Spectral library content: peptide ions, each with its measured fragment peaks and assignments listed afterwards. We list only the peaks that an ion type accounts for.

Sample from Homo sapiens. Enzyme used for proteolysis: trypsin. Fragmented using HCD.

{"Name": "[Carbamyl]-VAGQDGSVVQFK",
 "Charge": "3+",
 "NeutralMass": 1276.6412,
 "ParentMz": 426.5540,
 "mz_values": [101.071, 115.087, 120.081, 129.066, 129.102, 130.086, 143.081, 147.113, 186.087, 214.118, 228.134, 257.124, 261.158, 294.181, 301.114, 372.151, 404.229, 405.213, 422.240, 495.256, 521.308, 620.377, 639.327, 707.407, 764.429, 861.446, 879.457],
 "intensity_values": [25.7, 100.0, 12.9, 13.5, 10.6, 4.9, 56.3, 12.4, 16.5, 7.2, 10.1, 12.0, 5.5, 27.7, 7.8, 8.9, 11.6, 14.6, 20.3, 7.8, 54.9, 19.4, 8.2, 10.2, 13.7, 11.7, 18.5],
 "ann": ["immonium Q", "a1", "immonium F", "int AG", "y1-H2O", "y1-NH3", "b1", "y1", "int GQ", "b2", "int VQ", "int AGQ", "y4^2+", "y2", "int GQD", "int AGQD", "y3-H2O", "y3-NH3", "y3", "y9-H2O^2+", "y4", "y5", "precursor^2+", "y6", "y7", "y8-H2O", "y8"]}
How sure: 99%

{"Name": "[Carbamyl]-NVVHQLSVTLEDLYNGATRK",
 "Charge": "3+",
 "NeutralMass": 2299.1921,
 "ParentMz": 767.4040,
 "mz_values": [158.056, 257.125, 459.210, 461.760, 493.254, 502.271, 519.274, 532.321, 621.314, 629.339, 646.362, 649.008, 681.334, 734.394, 761.402, 761.733, 792.396, 809.426, 821.426, 902.477, 904.484, 920.492, 922.511, 973.009, 1003.532, 1021.542, 1037.535, 1166.570, 1279.660, 1378.695, 1380.715],
 "intensity_values": [30.5, 45.2, 26.4, 11.0, 19.0, 29.5, 22.5, 39.1, 19.1, 22.0, 76.0, 31.9, 20.0, 38.3, 10.9, 22.7, 11.0, 100.0, 27.8, 52.3, 44.3, 19.9, 35.0, 58.2, 49.6, 34.7, 61.4, 49.5, 16.9, 32.4, 24.1],
 "ann": ["b1", "b2", "int TLED", "y8^2+", "b4", "b9-H2O^2+", "y9^2+", "y5", "b5", "y6-NH3", "y6", "y17^3+", "b12-NH3^2+", "b6", "precursor-H2O^3+", "precursor-NH3^3+", "y7-NH3", "y7", "b7", "b8-H2O", "y16^2+", "b8", "y8", "y17^2+", "b9-H2O", "b9", "y9", "y10", "y11", "b12", "y12"]}
How sure: 99%

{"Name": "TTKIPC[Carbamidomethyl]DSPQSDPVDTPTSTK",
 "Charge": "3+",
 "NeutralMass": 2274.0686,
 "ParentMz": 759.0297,
 "mz_values": [129.102, 130.086, 169.133, 175.107, 197.128, 203.102, 226.118, 258.090, 331.197, 373.117, 426.270, 428.177, 444.281, 460.149, 473.247, 533.292, 634.340, 685.258, 686.832, 749.366, 848.435, 903.422, 916.403, 945.487, 1060.514, 1147.546, 1330.593],
 "intensity_values": [85.3, 14.1, 25.2, 18.5, 19.6, 18.9, 35.0, 10.4, 33.4, 13.3, 21.5, 29.4, 86.7, 23.5, 75.0, 41.1, 31.3, 9.5, 26.2, 46.0, 14.2, 22.4, 16.3, 100.0, 15.9, 25.8, 10.1],
 "ann": ["y1-H2O", "y1-NH3", "int PV-CO", "a2", "int PV", "b2", "int PQ", "int PC[Carbamidomethyl]", "b3", "int PC[Carbamidomethyl]D", "b4-H2O", "int DSPQ", "b4", "int PC[Carbamidomethyl]DS", "y9^2+", "y5", "y6", "int PC[Carbamidomethyl]DSPQ", "y13^2+", "y7", "y8", "b8", "y17^2+", "y9", "y10", "y11", "b12"]}
How sure: 99%